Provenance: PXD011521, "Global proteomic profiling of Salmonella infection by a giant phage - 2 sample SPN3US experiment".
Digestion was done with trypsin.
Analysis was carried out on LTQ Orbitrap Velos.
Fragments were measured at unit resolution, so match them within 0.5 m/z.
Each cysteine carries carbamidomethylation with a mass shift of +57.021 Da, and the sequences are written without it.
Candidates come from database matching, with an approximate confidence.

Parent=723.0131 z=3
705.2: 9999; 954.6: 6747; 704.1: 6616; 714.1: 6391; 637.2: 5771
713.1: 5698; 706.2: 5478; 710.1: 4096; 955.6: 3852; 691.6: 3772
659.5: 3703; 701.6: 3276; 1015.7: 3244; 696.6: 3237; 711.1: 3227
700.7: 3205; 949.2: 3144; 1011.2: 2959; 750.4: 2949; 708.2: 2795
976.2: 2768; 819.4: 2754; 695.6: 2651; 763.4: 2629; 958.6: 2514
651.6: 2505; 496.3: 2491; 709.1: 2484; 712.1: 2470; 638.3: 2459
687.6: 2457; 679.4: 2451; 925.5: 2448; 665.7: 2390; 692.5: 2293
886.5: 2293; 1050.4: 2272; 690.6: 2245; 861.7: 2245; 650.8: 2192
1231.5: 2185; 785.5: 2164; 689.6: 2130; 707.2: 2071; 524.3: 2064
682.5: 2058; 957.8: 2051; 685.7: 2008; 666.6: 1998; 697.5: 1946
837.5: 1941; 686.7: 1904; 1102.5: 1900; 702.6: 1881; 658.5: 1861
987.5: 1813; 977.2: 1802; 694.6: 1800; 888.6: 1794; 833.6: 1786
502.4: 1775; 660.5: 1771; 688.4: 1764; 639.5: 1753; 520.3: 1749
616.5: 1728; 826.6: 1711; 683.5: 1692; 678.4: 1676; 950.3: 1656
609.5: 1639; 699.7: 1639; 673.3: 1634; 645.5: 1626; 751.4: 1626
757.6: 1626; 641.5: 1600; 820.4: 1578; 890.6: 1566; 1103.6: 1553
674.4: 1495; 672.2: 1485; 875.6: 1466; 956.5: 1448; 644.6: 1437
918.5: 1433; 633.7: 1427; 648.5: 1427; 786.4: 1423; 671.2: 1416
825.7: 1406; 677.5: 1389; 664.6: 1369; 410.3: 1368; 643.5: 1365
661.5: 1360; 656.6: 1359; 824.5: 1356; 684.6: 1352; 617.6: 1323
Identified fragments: y4 at 502.4; y7 +CSH at 886.5; y8 +T at 987.5; y9 +D at 1102.5; y10 +E at 1231.5; y10++ at 616.5; y11++ +V at 665.7; y18++ at 1015.7; b6 at 637.2; b7 +L at 750.4; b8 +S at 837.5; b12++ at 641.5; b15++ +CSH at 833.6; b17++ +LE at 954.6; b18++ +L at 1011.2; b8-H2O at 819.4; b6 iso1 at 638.3; b7 iso1 at 751.4; b8-H2O iso1 at 820.4; y9 iso1 at 1103.6
Rank 1: HDEAAILSVEDTCSHLELK - 99%
Mods: only the fixed ones | Calculated monoisotopic mass: 2166.0263 Da | Mass error: -4.1 ppm | Matched intensity: 21% | Cleavages seen: 11 of 18 | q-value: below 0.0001 | Measured neutral mass: 2166.017 Da